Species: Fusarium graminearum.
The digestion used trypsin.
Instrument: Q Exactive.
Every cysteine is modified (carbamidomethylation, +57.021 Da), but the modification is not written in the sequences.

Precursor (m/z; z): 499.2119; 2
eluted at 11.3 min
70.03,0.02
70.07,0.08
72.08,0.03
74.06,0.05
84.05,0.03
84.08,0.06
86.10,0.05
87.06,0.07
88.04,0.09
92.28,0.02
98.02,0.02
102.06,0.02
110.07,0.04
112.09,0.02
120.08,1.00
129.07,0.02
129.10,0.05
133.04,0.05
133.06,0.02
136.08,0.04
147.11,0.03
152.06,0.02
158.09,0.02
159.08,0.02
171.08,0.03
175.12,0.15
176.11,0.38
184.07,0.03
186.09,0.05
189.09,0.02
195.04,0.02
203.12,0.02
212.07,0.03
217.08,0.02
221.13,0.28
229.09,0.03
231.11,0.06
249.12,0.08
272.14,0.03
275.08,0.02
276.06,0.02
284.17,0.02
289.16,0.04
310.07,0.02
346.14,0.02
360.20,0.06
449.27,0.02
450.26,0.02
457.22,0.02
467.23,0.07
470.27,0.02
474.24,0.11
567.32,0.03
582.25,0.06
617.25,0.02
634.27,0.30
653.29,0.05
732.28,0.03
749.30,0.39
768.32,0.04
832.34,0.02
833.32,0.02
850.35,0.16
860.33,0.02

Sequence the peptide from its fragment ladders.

The neutral mass is 996.409 Da for the 2+ precursor at m/z 499.2119.

y ions read from the C-terminal end; the starting point is water plus a proton (19.018):
y1 175.12: +156.10 = R
y2 289.16: +114.04 = N
y3 360.20: +71.04 = A
y4 474.24: +114.04 = N
y5 634.27: +160.03 = C(+57.02)
y6 749.30: +115.03 = D
y7 850.35: +101.05 = T
Going from the last y ion to the whole peptide (MH+): 147.07 = F

The peptide FTDCNANR is the match, with a theoretical mass of 996.408 Da.

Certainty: 0.99
Ion assignments: 120.08 -> imm F, 749.30 -> y6, 634.27 -> y5, 221.13 -> a2, 850.35 -> y7, 175.12 -> y1, 474.24 -> y4, 88.04 -> imm D, 249.12 -> b2, 87.06 -> imm N, 360.20 -> y3, 231.11 -> b2-18, 74.06 -> imm T, 133.04 -> imm C(cam), 289.16 -> y2, 732.28 -> y6-17, 272.14 -> y2-17, 832.34 -> y7-18, 112.09 -> imm R-17, 276.06 -> internal DC, 189.09 -> internal TD-28, 217.08 -> internal TD, 457.22 -> y4-17, 158.09 -> y1-17, 275.08 -> internal CN, 617.25 -> y5-17, 346.14 -> b3-18, 833.32 -> y7-17
Likely also present: NNDADYER, charge 2, m/z 498.70; its peaks: 229.09 -> b2, 467.23 -> y3, 582.25 -> y4, 653.29 -> y5, 768.32 -> y6